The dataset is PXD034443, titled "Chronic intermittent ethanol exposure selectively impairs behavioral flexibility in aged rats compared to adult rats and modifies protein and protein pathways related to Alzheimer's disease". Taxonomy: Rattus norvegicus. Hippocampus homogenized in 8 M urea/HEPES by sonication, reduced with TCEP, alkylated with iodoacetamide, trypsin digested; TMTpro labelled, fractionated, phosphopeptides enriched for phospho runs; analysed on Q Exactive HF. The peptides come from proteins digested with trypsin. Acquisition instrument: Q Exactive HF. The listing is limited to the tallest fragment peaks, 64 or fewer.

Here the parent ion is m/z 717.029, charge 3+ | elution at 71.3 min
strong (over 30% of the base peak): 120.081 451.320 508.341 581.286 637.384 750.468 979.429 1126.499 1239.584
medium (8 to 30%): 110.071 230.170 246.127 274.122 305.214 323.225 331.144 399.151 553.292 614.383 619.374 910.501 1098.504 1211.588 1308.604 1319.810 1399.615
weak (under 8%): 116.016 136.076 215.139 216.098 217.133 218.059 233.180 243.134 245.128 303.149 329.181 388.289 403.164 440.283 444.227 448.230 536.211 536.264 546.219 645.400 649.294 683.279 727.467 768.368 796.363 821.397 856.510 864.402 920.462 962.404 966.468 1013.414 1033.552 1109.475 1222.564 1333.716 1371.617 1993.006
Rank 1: C[+57.0215]GILHPGEDFLC[+57.0215]LEGK[+304.2071]
Certainty: more likely than not
Alternatives: C[+57.0215]GIIHPGEDFLC[+57.0215]LEGK[+304.2071] [less likely]
Mass alone cannot separate the I and L versions.
Labelled peaks under the best match: immonium H 110.07 | immonium F 120.08 | internal LE-CO 215.14 | b2 218.06 | internal LE 243.13 | internal LC[+57.0215]-CO 246.13 | internal LC[+57.0215] 274.12 | a3 303.15 | intact tag 305.21 | b3 331.14 | internal PGED 399.15 | internal C[+57.0215]LE 403.16 | b4 444.23 | y1 451.32 | y2 508.34 | internal PGEDF 546.22 | a5 553.29 | b5 581.29 | y3-H2O 619.37 | y3 637.38 | y4 750.47 | b8 864.40 | y5 910.50 | b9 979.43 | a10 1098.50 | b10 1126.50 | a11 1211.59 | b11 1239.58 | a12 1371.62 | b12 1399.62